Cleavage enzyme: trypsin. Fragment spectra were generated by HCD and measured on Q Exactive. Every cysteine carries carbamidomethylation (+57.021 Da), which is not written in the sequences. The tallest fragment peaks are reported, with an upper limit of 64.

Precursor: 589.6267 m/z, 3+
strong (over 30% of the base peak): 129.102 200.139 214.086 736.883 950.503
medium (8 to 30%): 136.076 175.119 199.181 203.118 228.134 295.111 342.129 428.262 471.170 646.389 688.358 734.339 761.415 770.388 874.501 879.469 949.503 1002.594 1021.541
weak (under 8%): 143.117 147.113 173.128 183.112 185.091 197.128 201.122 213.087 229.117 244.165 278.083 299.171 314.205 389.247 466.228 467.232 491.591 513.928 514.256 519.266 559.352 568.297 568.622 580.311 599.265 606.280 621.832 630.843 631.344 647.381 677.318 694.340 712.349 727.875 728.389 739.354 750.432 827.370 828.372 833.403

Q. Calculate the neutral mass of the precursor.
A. A neutral mass of 1765.858 Da follows from (m/z − 1.00728) × 3.

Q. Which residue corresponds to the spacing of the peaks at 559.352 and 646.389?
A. Gap: 87.037 | Match: serine (S) | Residue mass: 87.032

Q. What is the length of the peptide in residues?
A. A total of 15 residues.

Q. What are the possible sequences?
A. FM(ox)PDEEKLDSGLITR
Confidence in the match: very strong
Could also be: none

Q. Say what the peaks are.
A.
- 175.119: y1
- 295.111: b2
- 342.129: internal PDE
- 389.247: y3
- 471.170: internal PDEE
- 491.591: y13+++
- 559.352: y5
- 568.297: precursor-CH4SO+++
- 599.265: internal PDEEK
- 621.832: y11-H2O++
- 630.843: y11++
- 631.344: y11++ 13C
- 646.389: y6
- 688.358: y12++
- 712.349: internal PDEEKL
- 727.875: y13-H2O++
- 736.883: y13++
- 761.415: y7
- 874.501: y8
- 1002.594: y9